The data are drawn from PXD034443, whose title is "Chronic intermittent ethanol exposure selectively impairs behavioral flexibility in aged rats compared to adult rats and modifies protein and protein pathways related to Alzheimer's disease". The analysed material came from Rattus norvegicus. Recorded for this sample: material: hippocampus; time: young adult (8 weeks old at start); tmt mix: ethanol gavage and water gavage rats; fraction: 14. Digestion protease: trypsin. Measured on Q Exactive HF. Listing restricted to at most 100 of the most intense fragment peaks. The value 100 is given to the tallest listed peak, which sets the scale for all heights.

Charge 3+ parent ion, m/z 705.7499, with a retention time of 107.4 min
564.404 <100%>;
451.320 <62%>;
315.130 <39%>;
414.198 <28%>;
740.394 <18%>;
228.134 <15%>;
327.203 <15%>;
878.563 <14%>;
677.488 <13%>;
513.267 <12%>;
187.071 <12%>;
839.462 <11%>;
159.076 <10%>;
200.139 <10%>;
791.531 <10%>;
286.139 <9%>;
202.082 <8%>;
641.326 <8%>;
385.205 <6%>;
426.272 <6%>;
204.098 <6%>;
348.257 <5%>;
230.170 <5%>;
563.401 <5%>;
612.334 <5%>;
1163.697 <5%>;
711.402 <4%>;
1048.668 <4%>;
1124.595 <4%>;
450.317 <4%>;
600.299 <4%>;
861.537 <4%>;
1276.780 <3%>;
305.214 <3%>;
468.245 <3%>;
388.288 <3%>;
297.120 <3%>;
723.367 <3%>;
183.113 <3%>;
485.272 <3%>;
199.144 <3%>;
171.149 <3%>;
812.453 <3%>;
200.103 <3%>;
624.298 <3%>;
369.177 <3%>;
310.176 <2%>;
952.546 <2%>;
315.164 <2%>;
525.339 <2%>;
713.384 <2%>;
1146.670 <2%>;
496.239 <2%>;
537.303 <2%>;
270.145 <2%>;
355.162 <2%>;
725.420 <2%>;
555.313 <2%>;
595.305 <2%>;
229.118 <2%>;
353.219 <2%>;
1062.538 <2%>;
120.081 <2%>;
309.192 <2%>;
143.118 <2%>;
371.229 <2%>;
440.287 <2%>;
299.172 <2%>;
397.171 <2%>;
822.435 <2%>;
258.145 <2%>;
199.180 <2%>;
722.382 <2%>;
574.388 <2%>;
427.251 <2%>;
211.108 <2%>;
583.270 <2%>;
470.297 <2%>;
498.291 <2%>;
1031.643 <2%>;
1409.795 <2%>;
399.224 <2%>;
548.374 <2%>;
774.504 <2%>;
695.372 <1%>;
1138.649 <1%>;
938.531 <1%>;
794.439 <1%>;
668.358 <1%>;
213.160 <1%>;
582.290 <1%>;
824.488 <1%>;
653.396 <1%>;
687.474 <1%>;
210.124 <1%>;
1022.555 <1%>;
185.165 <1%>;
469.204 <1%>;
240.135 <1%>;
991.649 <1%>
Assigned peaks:
y1+ 451.320
y2+ 564.404
y3+ 677.488
y4+ 791.531
y5+ 878.563
y6+ 991.649
y7+ 1048.668
y8+ 1163.697
y9+ 1276.780
b2+ 187.071
b3+ 315.130
b4+ 414.198
b5+ 513.267
b6+ 641.326
b7+ 740.394
b8+ 839.462
b9+ 952.546
b11+ 1124.595
y4-NH3+ 774.504
y5-NH3+ 861.537
y7-NH3+ 1031.643
y8-NH3+ 1146.670
b3-H2O+ 297.120
b4-NH3+ 397.171
b5-NH3+ 496.239
b6-NH3+ 624.298
b7-H2O+ 722.382
b7-NH3+ 723.367
b8-NH3+ 822.435
a2+ 159.076
a5+ 485.272
internal VV-CO 171.149
internal VL-CO 185.165
internal VV 199.144
internal AQ 200.103
internal QV-CO 200.139
internal SN 202.082
internal VL 213.160
internal QV 228.134
internal LD 229.118
internal GLS-H2O 240.135
internal GLS 258.145
internal LDG 286.139
internal AQV 299.172
internal LSN 315.164
internal QVV 327.203
internal LDGL 399.224
internal VVQV 426.272
internal QVVL 440.287
intact tag 305.214
Putative peptide: DAQVVQVVLDGLSNILK[+304.2071]
Conf.: almost certain
Mass error: +0.3 ppm
Bonds covered: 15 of 16
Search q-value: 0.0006